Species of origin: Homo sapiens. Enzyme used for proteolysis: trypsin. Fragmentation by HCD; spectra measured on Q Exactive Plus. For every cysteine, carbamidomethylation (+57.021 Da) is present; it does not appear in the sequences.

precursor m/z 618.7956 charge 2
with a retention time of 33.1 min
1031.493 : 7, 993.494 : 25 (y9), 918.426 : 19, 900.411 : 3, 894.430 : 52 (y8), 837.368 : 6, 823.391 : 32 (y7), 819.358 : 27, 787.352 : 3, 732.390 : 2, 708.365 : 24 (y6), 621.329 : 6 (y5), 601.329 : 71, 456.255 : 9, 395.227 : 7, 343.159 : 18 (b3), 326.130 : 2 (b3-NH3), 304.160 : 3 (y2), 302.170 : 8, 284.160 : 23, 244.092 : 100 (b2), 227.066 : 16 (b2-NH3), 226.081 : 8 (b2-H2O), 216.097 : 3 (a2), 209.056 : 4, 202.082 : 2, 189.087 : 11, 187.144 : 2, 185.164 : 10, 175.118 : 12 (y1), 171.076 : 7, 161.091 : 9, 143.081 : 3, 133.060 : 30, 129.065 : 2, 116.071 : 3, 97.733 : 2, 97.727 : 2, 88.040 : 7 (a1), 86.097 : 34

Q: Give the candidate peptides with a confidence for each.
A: {"DQVAN[Deamidated]SAFVER": "99%"}

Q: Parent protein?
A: Heat shock protein HSP 90-alpha (HSP90AA1, P07900), residues 500 to 510.

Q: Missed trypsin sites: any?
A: None present.